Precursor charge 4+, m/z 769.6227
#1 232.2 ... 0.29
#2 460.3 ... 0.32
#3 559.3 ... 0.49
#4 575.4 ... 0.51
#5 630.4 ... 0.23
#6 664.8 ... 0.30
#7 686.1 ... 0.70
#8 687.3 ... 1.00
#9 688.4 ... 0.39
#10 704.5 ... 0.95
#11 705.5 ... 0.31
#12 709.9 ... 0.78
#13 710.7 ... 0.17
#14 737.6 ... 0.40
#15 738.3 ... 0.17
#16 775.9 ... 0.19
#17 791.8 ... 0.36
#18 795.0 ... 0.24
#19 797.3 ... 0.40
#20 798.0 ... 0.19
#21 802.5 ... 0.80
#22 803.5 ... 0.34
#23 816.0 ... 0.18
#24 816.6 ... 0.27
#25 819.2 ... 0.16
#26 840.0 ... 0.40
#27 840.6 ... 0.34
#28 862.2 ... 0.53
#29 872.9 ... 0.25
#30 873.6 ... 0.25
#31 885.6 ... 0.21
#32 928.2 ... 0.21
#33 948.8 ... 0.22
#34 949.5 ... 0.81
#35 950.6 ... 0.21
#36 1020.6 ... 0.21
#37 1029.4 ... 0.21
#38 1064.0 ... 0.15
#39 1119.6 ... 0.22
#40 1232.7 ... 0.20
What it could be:
- [iTRAQ8plex]-FHDK[iTRAQ8plex]RDAEDAM[Oxidation]DAM[Oxidation]DGAVLDGR | 90%
Modifications: an iTRAQ 8-plex tag on the N-terminus, an iTRAQ 8-plex tag on K4, oxidation on M11 and oxidation on M14
Chemical formula: C113[13C]14H203N37[15N]2O45S2
Mass error: -1.0 ppm
Backbone bonds with an ion: 10 of 21
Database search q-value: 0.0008
From protein: Serine/arginine-rich splicing factor 2 (Srsf2, Q6PDU1)
Residues: 62-83
Residues whose order the peaks leave open: F1-D3, K4-D9, A10-D12, L19-D20, G21-R22
Fragment matches:
232.2: y2
460.3: y4
559.3: y5
630.4: y6
686.1: b12+++
687.3: y7
688.4: y7 M+1
704.5: b3 or b6++
709.9: b13+++
791.8: y19+++
797.3: b15+++
802.5: y8
803.5: y8 M+1
840.0: b17+++
862.2: b9++
872.9: b18+++
948.8: b20+++
949.5: y9
950.6: y9 M+1
1020.6: y10
1064.0: b13++

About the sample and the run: The sample originates from Rattus rattus. The sample: material: INS-1E insulinoma cells; strain: INS-1E. The proteins were cleaved with trypsin. MS/MS on LTQ Orbitrap Velos, fragmentation by CID. Fragments were measured at unit resolution, so match them within 0.5 m/z.